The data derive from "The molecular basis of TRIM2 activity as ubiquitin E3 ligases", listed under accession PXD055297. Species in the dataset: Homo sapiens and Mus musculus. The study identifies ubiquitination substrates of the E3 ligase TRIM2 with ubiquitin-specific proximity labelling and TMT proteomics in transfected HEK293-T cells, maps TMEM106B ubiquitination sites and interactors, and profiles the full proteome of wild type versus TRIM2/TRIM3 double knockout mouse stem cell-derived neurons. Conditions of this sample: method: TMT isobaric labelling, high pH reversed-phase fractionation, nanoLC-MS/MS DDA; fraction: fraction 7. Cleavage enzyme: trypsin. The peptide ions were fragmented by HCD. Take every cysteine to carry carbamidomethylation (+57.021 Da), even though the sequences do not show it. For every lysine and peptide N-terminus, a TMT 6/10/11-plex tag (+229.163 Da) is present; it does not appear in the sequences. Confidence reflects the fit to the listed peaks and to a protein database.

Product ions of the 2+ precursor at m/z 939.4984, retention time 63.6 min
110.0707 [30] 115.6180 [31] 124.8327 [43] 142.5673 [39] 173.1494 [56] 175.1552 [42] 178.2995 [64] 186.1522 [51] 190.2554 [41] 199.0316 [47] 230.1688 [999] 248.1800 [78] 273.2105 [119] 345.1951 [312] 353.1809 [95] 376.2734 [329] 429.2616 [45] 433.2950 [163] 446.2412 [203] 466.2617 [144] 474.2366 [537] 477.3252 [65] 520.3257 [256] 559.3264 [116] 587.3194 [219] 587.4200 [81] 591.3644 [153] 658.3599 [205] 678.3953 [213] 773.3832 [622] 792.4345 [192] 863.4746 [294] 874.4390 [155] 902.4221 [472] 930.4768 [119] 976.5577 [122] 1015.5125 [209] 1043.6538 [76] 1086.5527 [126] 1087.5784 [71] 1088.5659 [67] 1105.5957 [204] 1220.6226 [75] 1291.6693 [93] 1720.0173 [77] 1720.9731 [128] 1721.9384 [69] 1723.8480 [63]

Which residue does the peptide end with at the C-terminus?
Lysine, written K.

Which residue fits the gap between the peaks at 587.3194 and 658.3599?
Gap of 71.0405 observed, consistent with residue mass 71.0371 for alanine (A).

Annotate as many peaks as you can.
376.2734: y1 +K; 433.2950: y2 +G; 520.3257: y3 +S; 591.3644: y4 +A; 678.3953: y5 +S; 792.4345: y6 +N; 863.4746: y7 +A; 976.5577: y8 +I; 1105.5957: y9 +E; 1220.6226: y10 +D; 1291.6693: y11 +A; 345.1951: b1 +D; 474.2366: b2 +E; 587.3194: b3 +L; 658.3599: b4 +A; 773.3832: b5 +D; 902.4221: b6 +E; 1015.5125: b7 +I; 1086.5527: b8 +A; 1087.5784: y9-H2O; 1088.5659: y9-NH3; 446.2412: a2; 559.3264: a3; 930.4768: p-H2O^2; 230.1688: cleaved tag

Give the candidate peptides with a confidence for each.
1. DELADEIANSASGK, 99%